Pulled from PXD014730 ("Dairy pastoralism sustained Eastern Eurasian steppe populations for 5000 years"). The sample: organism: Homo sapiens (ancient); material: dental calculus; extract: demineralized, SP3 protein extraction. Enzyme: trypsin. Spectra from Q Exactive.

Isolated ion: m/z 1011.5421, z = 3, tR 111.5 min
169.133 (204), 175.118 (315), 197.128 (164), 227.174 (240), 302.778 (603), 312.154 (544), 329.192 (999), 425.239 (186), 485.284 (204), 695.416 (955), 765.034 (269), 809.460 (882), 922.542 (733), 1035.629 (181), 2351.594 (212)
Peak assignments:
mz,ion
169.133,internal PV-CO
175.118,y1
197.128,internal PV
227.174,b2
312.154,internal PVD
329.192,y3
425.239,internal PVDI
485.284,y5
695.416,y7
809.460,y8
922.542,y9
1035.629,y10
Sequence: ILPVEDM(+15.99)PFLEDGTPVDIILNPLGVPGR (strong)
PTMs: oxidation on M7
Monoisotopic mass: 3031.5940 Da
Matched intensity: 84%
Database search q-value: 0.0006
Residues whose order the peaks leave open: P3-I18, P22-L23, G24-V25, P26-G27